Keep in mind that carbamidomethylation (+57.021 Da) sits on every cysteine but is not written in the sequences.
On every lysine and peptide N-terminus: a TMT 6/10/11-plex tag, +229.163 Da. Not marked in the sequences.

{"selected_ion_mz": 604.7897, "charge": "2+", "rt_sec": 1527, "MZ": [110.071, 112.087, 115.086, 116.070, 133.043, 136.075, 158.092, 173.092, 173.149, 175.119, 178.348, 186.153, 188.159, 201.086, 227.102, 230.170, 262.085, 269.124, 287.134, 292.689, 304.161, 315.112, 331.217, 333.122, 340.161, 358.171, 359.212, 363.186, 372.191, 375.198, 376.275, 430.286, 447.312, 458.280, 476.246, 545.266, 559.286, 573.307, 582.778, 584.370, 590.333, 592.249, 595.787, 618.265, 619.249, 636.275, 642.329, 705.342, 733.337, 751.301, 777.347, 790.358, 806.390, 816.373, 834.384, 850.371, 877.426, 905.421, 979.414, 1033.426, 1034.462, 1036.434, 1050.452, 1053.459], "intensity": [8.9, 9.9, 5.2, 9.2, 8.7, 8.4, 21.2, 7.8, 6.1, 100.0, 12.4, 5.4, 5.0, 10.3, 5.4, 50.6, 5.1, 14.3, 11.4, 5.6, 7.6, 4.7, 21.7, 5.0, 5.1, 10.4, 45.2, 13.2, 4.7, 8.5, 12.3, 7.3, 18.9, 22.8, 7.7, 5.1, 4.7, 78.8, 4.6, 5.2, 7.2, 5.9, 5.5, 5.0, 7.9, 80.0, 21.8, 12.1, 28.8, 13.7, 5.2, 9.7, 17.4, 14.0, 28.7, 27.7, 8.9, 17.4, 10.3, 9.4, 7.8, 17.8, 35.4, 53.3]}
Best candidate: EVDCTAER (0.99)
Chemical formula: C45[13C]4H82N13[15N]O19S; Calculated monoisotopic mass: 1207.5706 Da; Precursor mass error: -4.7 ppm; Precursor neutral mass: 1207.565 Da; Residues whose order the peaks leave open: none
Peak assignments: 175.119 -> y1, 304.161 -> y2, 375.198 -> y3, 476.246 -> y4, 636.275 -> y5, 751.301 -> y6, 850.371 -> y7, 359.212 -> b1, 458.280 -> b2, 573.307 -> b3, 733.337 -> b4, 834.384 -> b5, 905.421 -> b6, 1034.462 -> b7, 158.092 -> y1-NH3, 287.134 -> y2-NH3, 358.171 -> y3-NH3, 618.265 -> y5-H2O, 619.249 -> y5-NH3, 816.373 -> b5-H2O, 331.217 -> a1, 430.286 -> a2, 705.342 -> a4, 806.390 -> a5, 877.426 -> a6, 595.787 -> precursor-H2O++, 173.092 -> int(TA), 201.086 -> int(AE), 262.085 -> int(CT), 315.112 -> int(CTA-H2O), 333.122 -> int(CTA), 112.087 -> R-NH3 immonium, 133.043 -> C(cam) immonium, 230.170 -> cleaved tag

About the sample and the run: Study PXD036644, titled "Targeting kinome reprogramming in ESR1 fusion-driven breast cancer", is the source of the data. Species in the dataset: Homo sapiens and Mus musculus. Sample conditions: material: patient-derived xenograft tumor; clinical group: ER-positive breast cancer; fraction: 04. Proteolysis: trypsin. The fragmentation method was HCD, and the measurements were made on LTQ Orbitrap.